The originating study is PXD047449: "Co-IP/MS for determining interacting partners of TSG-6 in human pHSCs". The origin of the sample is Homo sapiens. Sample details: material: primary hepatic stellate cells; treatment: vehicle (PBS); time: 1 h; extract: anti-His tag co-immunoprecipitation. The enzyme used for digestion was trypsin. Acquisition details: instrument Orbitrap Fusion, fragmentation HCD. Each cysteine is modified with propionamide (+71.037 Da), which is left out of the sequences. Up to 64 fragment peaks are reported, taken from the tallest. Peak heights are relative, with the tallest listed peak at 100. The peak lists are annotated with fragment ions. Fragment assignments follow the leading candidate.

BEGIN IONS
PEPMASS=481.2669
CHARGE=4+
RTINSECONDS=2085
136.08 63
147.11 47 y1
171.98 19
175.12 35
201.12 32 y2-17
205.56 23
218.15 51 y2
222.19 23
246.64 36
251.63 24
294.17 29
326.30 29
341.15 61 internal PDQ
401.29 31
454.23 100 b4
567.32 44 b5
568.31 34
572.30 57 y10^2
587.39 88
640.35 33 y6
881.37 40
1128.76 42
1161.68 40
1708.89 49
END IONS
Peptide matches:
* IPDQLVILDM[Oxidation]KHGVEAK	very likely, 90%
Mods: oxidation on M10; Formula: C85H144N22O26S; Calculated monoisotopic mass: 1921.0343 Da; Error: +2.2 ppm; Bond coverage: 6 of 16; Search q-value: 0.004; Taxon: Homo sapiens; Neutral mass: 1921.038 Da; Order taken from the database: I1-Q4, V6-I7, L8-K11, H12-E15